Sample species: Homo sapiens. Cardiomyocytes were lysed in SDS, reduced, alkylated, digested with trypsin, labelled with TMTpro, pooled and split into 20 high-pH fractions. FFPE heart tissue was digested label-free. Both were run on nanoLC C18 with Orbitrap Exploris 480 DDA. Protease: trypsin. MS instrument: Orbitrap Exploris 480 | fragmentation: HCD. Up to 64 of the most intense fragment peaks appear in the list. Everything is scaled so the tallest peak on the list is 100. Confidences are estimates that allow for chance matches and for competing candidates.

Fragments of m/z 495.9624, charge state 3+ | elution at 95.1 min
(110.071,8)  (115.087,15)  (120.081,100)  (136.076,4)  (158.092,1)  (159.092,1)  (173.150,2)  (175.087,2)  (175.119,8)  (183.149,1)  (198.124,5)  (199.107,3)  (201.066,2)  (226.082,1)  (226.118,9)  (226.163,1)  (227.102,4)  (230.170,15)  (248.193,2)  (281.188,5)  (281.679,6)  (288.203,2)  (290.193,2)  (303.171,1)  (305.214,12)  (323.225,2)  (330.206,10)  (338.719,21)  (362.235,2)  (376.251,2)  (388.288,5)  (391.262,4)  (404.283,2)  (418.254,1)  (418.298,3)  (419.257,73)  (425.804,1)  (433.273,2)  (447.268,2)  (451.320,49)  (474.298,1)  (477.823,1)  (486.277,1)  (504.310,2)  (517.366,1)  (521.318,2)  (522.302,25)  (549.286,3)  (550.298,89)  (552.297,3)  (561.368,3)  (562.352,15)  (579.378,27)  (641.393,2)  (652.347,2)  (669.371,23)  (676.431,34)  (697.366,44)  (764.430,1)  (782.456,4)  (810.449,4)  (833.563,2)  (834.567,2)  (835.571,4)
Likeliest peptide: [TMTpro]-NMFLPQK[TMTpro]
ID confidence: 95%
Calculated monoisotopic mass: 1484.8671 Da
Error: -1.1 ppm
Bonds covered: 6 of 6
Species: Homo sapiens
Marked peaks:
m/z 120.08: imm F
m/z 198.12: int. PQ-CO
m/z 226.12: int. PQ
m/z 226.16: y1++
m/z 281.68: y2-NH3++
m/z 290.19: y2++
m/z 305.21: cleaved tag
m/z 330.21: y3-NH3++
m/z 338.72: y3++
m/z 391.26: a1
m/z 419.26: b1
m/z 451.32: y1
m/z 522.30: a2
m/z 550.30: b2
m/z 561.37: y2-H2O
m/z 562.35: y2-NH3
m/z 579.38: y2
m/z 669.37: a3
m/z 676.43: y3
m/z 697.37: b3
m/z 782.46: a4
m/z 810.45: b4